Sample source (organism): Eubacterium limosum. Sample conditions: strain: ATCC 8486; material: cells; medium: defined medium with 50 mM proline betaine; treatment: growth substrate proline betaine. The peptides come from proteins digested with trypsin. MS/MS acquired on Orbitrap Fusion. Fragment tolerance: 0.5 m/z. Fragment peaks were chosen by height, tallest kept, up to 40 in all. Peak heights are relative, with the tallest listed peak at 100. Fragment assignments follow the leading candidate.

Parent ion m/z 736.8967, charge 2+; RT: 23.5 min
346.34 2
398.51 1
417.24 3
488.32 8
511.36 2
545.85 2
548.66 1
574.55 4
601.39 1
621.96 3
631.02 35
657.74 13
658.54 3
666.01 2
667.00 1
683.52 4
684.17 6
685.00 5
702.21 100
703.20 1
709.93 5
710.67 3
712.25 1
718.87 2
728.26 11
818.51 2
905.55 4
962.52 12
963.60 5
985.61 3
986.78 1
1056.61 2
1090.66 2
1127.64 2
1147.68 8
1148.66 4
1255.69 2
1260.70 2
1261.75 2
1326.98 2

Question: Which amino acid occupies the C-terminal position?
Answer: Lysine, symbol K.

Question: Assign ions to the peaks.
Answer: {"346.34": "y4", "417.24": "y5", "488.32": "y6", "818.51": "y9", "905.55": "y10", "962.52": "y11", "1090.66": "y12", "1147.68": "y13", "574.55": "y13++", "631.02": "y14++", "511.36": "b5", "985.61": "b10", "1056.61": "b11", "1127.64": "b12", "1255.69": "b14", "621.96": "y14-H2O++", "728.26": "precursor-H2O++", "963.60": "y11 iso1", "986.78": "b10 iso1", "1148.66": "y13 iso1"}

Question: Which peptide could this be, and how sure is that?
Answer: VIIGQGSC[Carbamidomethyl]GIAAGAAK (near certain, 99%)

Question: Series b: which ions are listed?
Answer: b5, b10, b11, b12 and b14.

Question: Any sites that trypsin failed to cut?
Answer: None present.